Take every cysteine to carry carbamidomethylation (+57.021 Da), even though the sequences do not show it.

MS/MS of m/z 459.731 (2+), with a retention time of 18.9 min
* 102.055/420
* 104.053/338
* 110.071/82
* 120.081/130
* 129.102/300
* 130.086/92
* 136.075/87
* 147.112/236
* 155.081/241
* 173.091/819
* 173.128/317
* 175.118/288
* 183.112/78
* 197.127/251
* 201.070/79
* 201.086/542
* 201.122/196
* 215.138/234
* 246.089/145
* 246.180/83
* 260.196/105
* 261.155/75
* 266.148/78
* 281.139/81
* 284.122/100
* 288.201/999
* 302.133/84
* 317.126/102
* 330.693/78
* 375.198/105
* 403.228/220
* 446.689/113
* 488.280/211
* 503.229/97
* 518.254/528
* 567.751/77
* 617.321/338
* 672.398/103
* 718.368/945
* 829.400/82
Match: AETVDDLR - 99%
Bond coverage: 6 of 7
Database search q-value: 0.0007
Protein: Spectrin beta chain (LOC116290061, A0A6P8HCV3)
Protein positions: 1690-1697
Fragment annotation:
- 288.20: y2
- 718.37: y6
- 173.09: a2
- 201.09: b2
- 518.25: y4
- 102.06: immonium E
- 617.32: y5
- 173.13: int(TV-CO)
- 175.12: y1
- 403.23: y3
- 201.12: int(TV)
- 284.12: b3-H2O
- 302.13: b3
- 829.40: y7-H2O
- 183.11: int(TV-H2O)

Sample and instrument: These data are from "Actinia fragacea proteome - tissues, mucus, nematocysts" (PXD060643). Species sampled: Actinia fragacea. Experimental condition: extract: SDT buffer protein extract, trypsin digest. Protein digestion was performed with trypsin. The experiment used Q Exactive HF as its mass spectrometer.